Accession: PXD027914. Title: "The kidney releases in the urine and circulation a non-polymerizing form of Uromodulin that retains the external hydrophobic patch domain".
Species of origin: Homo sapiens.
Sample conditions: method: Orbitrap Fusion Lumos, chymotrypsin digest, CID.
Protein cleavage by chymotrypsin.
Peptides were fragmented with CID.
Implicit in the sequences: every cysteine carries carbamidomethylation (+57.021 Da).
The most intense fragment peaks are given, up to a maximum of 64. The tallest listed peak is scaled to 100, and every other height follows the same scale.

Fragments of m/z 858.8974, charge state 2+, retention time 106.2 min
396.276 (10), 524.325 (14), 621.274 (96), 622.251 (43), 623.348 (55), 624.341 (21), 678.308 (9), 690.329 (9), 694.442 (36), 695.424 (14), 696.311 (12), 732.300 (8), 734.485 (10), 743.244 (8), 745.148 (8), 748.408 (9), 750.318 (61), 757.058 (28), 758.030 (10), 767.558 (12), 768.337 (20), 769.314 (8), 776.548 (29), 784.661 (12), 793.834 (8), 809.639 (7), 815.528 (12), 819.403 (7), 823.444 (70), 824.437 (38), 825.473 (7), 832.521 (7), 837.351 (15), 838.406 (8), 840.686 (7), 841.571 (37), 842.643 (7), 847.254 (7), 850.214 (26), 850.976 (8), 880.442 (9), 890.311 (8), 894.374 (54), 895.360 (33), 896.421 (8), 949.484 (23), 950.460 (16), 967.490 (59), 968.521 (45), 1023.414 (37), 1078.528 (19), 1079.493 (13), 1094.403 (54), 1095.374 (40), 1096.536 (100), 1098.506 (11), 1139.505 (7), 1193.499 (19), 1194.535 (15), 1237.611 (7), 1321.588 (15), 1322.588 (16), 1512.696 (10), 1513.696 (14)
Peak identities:
- 621.274: y5
- 750.318: y6 +E
- 837.351: y7 +S
- 894.374: y8 +G
- 1023.414: y9 +E
- 1193.499: y11 +VA
- 1321.588: y12 +Q
- 623.348: b6
- 823.444: b8 +AE
- 880.442: b9 +G
- 967.490: b10 +S
- 1096.536: b11 +E
- 1512.696: b15
- 732.300: y6-H2O
- 949.484: b10-H2O
- 950.460: b10-NH3
- 1078.528: b11-H2O
- 1079.493: b11-NH3
- 624.341: int. PVQVAE
- 824.437: b8 iso1
- 1322.588: y12 iso1
- 1513.696: b15 iso1
Putative IDs:
#1 AQPVQVAEGSEPDGFW (0.99)
Mods: none | Calculated monoisotopic mass: 1715.7791 Da | Precursor mass error: +0.7 ppm | Matched intensity: 53% | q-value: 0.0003 | From protein: Gelsolin (GSN, P06396) | Residues: 627-642